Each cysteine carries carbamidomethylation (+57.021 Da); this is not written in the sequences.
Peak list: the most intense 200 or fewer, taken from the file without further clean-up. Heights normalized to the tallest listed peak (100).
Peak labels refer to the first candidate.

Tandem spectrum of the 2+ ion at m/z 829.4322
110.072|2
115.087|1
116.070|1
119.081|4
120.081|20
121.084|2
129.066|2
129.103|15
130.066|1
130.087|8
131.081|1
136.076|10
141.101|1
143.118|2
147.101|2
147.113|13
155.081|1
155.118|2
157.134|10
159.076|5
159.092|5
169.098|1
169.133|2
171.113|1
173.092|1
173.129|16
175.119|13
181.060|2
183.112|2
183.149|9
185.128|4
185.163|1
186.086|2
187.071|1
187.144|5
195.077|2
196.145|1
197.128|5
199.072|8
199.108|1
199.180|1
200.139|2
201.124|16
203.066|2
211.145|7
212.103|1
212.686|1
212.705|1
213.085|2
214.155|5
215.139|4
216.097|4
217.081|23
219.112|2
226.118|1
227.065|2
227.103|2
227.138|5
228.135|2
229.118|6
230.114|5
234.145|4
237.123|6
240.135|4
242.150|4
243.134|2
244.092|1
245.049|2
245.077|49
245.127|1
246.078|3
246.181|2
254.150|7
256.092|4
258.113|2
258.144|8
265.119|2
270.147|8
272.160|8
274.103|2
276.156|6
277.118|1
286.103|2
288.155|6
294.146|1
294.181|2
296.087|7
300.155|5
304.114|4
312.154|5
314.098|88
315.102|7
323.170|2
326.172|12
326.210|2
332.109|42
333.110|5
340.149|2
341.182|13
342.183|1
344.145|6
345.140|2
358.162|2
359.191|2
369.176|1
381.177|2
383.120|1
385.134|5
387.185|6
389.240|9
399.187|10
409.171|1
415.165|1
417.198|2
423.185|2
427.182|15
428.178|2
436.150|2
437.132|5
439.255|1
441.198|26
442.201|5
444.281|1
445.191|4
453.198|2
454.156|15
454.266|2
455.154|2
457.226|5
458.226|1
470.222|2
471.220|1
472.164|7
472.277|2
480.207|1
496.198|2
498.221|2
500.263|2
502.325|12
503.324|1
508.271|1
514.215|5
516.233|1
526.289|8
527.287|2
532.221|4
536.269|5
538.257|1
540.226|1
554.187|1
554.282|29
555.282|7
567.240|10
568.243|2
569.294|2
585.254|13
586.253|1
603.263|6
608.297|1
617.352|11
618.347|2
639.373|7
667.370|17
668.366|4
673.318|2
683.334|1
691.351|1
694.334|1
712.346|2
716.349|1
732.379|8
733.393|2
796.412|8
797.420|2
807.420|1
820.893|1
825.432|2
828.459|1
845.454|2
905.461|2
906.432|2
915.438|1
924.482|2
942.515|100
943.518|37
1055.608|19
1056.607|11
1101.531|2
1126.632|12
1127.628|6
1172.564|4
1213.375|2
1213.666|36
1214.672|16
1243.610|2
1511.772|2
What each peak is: 147.113 is y1, 276.156 is y2, 389.240 is y3, 502.325 is y4, 845.454 is y7, 942.515 is y8, 1055.608 is y9, 1213.666 is y11, 245.077 is b2, 332.109 is b3, 445.191 is b4, 516.233 is b5, 603.263 is b6, 716.349 is b7, 129.103 is y1-H2O, 130.087 is y1-NH3, 258.144 is y2-H2O, 227.065 is b2-H2O, 314.098 is b3-H2O, 427.182 is b4-H2O, 498.221 is b5-H2O, 585.254 is b6-H2O, 217.081 is a2, 304.114 is a3, 417.198 is a4, 131.081 is internal AS-CO, 157.134 is internal IA-CO, 159.076 is internal AS, 169.133 is internal PV-CO, 173.129 is internal SI-CO, 183.112 is internal SI-H2O, 183.149 is internal LP-CO, 185.128 is internal IA, 197.128 is internal PV, 201.124 is internal SI, 211.145 is internal LP, 215.139 is internal EL-CO, 243.134 is internal EL, 254.150 is internal SIA-H2O, 272.160 is internal SIA, 312.154 is internal PVD, 340.149 is internal DEL-H2O, 344.145 is internal VDE, 358.162 is internal DEL, 359.191 is internal SIAS, 441.198 is internal PVDE, 457.226 is internal VDEL, 554.282 is internal PVDEL, 667.370 is internal PVDELI, 246.078 is b2 13C, 315.102 is b3-H2O 13C, 333.110 is b3 13C, 442.201 is internal PVDE 13C, 458.226 is internal VDEL 13C, 503.324 is y4 13C, 555.282 is internal PVDEL 13C, 586.253 is b6-H2O 13C, 943.518 is y8 13C, 1056.607 is y9 13C, 1214.672 is y11 13C
Peptide candidates:
* DESIASLPVDELIEK (likely)
* DESISALPVDELIEK (long shot)
The order of two neighbouring residues is in doubt.
Likely interfering peptide: TQDAAAWLEYFESK/2 at m/z 829.89, with 230.114 is b2, 234.145 is y2, 345.140 is b3, 673.318 is y5, 1101.531 is y8, 1172.564 is y9

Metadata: Cleaved with trypsin. MS/MS acquired on Q Exactive.